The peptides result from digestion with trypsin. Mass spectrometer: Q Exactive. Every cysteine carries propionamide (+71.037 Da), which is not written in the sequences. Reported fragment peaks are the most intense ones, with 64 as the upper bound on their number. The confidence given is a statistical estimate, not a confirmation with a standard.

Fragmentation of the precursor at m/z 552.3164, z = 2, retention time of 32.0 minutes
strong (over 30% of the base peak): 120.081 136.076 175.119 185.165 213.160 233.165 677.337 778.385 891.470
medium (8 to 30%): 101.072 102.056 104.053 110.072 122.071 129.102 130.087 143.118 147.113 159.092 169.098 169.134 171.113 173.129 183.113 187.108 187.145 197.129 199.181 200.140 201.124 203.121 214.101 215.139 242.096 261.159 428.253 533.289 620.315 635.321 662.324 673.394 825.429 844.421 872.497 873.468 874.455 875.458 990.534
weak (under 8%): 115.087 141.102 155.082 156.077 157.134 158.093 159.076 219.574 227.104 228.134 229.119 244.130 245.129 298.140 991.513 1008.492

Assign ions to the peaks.
175.119 y1 | 533.289 y5 | 620.315 y6 | 677.337 y7 | 778.385 y8 | 891.470 y9 | 990.534 y10 | 213.160 b2 | 158.093 y1-NH3 | 185.165 a2 | 155.082 internal GP | 159.076 internal TG | 187.145 internal LT-CO | 197.129 internal LT-H2O | 215.139 internal LT | 245.129 internal PF | 120.081 immonium F

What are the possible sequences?
IVLTGSGGPFR
Confidence: 99%